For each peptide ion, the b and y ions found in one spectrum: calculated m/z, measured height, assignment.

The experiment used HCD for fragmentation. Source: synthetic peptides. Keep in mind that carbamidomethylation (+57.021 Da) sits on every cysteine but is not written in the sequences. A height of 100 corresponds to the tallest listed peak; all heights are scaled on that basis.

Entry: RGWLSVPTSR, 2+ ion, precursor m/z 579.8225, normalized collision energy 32
175.119 75 y1
214.130 5 b2
262.151 8 y2
363.199 4 y3
398.727 3 b7(2+)
400.209 13 b3
460.251 31 y4
513.293 8 b4
559.320 16 y5
600.325 21 b5
646.352 31 y6
699.394 100 b6
759.436 19 y7
897.494 21 b8
945.515 16 y8
984.526 32 b9
1002.537 66 y9

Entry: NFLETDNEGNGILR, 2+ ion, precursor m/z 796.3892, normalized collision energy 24
175.119 13 y1
262.119 83 b2
288.203 19 y2
375.203 84 b3
401.287 4 y3
436.733 1 y8(2+)
458.309 13 y4
504.245 25 b4
544.770 6 y10(2+)
572.352 6 y5
605.293 6 b5
609.291 2 y11(2+)
629.373 36 y6
665.833 29 y12(2+)
720.320 4 b6
739.368 7 y13(2+)
758.416 14 y7
834.363 2 b7
872.458 26 y8
963.405 6 b8
987.485 37 y9
1088.533 96 y10
1191.491 1 b11
1217.576 100 y11
1304.575 1 b12
1330.660 55 y12
1417.659 1 b13

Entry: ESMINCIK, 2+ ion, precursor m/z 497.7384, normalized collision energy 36
147.113 20 y1
217.082 12 b2
260.197 21 y2
324.181 1 y5(2+)
348.122 2 b3
420.228 38 y3
534.270 100 y4
647.354 61 y5
778.395 18 y6
865.427 6 y7

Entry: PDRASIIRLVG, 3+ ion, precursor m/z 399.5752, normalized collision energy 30
175.108 3 y2
185.098 4 b3(2+)
213.087 1 b2
220.616 2 b4(2+)
264.132 12 b5(2+)
320.674 2 b6(2+)
369.188 3 b3
440.225 2 b4
444.293 18 y4
455.267 49 b8(2+)
492.819 22 y9(2+)
511.809 19 b9(2+)
527.257 28 b5
550.333 100 y10(2+)
557.377 44 y5
561.343 3 b10(2+)
640.341 10 b6
670.461 7 y6
753.425 1 b7
757.493 3 y7
828.530 3 y8

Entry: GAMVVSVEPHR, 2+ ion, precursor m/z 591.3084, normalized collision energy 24
175.119 4 y1
260.106 52 b3
312.178 1 y2
359.175 53 b4
362.690 2 y6(2+)
409.231 28 y3
412.225 8 y7(2+)
458.243 20 b5
461.759 15 y8(2+)
527.279 18 y9(2+)
538.273 26 y4
545.275 7 b6
637.342 22 y5
644.344 1 b7
724.374 97 y6
773.386 3 b8
823.442 100 y7
922.510 18 y8
1007.498 2 b10
1053.551 2 y9

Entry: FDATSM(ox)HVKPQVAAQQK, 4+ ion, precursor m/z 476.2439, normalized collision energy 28
147.113 9 y1
263.103 33 b2
275.171 4 y2
411.907 5 y11(3+)
435.246 26 y8(2+)
460.919 5 y12(3+)
474.267 10 y4
476.903 3 b13(3+)
489.929 14 y13(3+)
499.293 14 y9(2+)
523.612 31 y14(3+)
545.304 21 y5
547.291 80 y15(3+)
548.827 10 y10(2+)
585.633 100 y16(3+)
617.357 25 y11(2+)
644.373 12 y6
690.874 7 y12(2+)
734.390 20 y13(2+)
750.369 2 b14(2+)
772.431 3 y7
784.914 12 y14(2+)
869.484 16 y8
997.579 4 y9

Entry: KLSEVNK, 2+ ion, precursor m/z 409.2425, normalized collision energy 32
147.113 78 y1
242.186 12 b2
261.156 75 y2
360.224 35 y3
458.261 8 b4
489.267 8 y4
557.329 10 b5
576.299 100 y5
671.372 10 b6
689.383 83 y6

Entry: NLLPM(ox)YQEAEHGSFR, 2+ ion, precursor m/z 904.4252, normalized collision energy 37
175.119 19 y1
228.134 100 b2
322.187 7 y2
341.218 45 b3
409.219 7 y3
466.241 34 y4
530.744 3 y9(2+)
603.300 62 y5
612.276 14 y10(2+)
685.793 7 y11(2+)
732.342 22 y6
734.320 19 y12(2+)
803.379 52 y7
932.422 48 y8
1060.481 40 y9
1223.544 71 y10
1342.610 3 b11
1370.579 7 y11
1467.632 17 y12

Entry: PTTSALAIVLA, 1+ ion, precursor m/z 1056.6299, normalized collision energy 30
199.108 4 b2
300.155 12 b3
387.187 14 b4
458.225 35 b5
571.309 45 b6
642.346 100 b7
755.430 46 b8
854.498 20 b9

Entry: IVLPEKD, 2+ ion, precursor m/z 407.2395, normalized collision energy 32
213.160 63 b2
244.621 7 y4(2+)
262.140 62 y2
391.182 10 y3
488.235 100 y4
601.319 56 y5
700.388 7 y6

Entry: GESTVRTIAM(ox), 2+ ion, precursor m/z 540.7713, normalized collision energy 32
166.053 100 y1
187.071 52 b2
237.090 64 y2
274.103 8 b3
350.174 3 y3
451.222 2 y4
607.323 31 y5
706.392 32 y6
731.368 14 b7
807.439 26 y7
844.452 31 b8
894.471 61 y8
915.489 34 b9

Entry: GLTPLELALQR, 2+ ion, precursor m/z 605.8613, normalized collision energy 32
171.113 41 b2
175.119 8 y1
272.160 22 b3
303.178 8 y2
416.262 14 y3
421.758 2 y7(2+)
470.285 94 y8(2+)
487.299 33 y4
520.809 22 y9(2+)
600.383 43 y5
729.425 71 y6
842.509 36 y7
939.562 100 y8
1040.610 7 y9

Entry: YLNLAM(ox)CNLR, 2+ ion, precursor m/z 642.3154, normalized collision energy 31
175.119 12 y1
277.155 52 b2
288.203 5 y2
355.160 3 y5(2+)
390.678 5 y6(2+)
391.198 59 b3
402.246 6 y3
447.220 6 y7(2+)
504.242 3 y8(2+)
504.282 4 b4
560.784 3 y9(2+)
562.277 25 y4
575.319 2 b5
709.312 45 y5
780.349 100 y6
893.433 38 y7
1007.476 77 y8
1120.560 6 y9